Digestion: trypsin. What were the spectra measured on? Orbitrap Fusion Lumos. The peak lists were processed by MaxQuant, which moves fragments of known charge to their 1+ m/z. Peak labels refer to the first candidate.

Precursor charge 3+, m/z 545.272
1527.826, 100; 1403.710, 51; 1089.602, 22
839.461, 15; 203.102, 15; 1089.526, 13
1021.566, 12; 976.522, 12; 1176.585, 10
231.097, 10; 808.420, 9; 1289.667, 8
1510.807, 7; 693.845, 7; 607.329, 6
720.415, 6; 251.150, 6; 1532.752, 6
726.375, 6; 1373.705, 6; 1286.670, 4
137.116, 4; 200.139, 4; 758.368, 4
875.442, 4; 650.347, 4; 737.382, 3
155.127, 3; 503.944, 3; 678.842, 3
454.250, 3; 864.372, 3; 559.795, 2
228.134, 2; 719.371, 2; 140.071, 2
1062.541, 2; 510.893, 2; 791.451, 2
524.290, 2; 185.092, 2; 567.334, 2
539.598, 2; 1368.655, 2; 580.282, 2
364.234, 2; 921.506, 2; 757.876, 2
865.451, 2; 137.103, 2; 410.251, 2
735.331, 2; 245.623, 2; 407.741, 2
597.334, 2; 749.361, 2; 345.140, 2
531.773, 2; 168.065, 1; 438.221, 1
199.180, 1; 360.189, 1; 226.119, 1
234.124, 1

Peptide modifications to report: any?
Yes, report a heavy SILAC label on K9 and a heavy SILAC label on K14.

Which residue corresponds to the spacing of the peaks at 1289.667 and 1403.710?
The match is asparagine (N): gap 114.043, residue mass 114.043.

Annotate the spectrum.
ion	m/z
y1-H2O	137.116
y1	155.127
a2	203.102
b2	231.097
b3	345.140
y7-H2O 2+	407.741
y4	454.250
y9 2+	531.773
precursor-NH3 3+	539.598
y5	567.334
y10-NH3 2+	580.282
y12-NH3 2+	693.845
y13-H2O 2+	757.876
y13-NH3 2+	758.368
y9	1062.541
y10	1176.585
y11	1289.667
y12	1403.710
y13	1532.752

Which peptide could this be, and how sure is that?
TENLNDDEK(+8)LNNAK(+8), probability 0.99

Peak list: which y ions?
y1, y4, y5, y9, y10, y11, y12 and y13.

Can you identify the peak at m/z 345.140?
Ion: b3. m/z: 345.140. Corresponds to the first 3 residues (TEN), charge 1+.

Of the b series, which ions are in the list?
b2 and b3.

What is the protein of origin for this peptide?
Plastin-2 (LCP1, P13796), residues 571 to 584.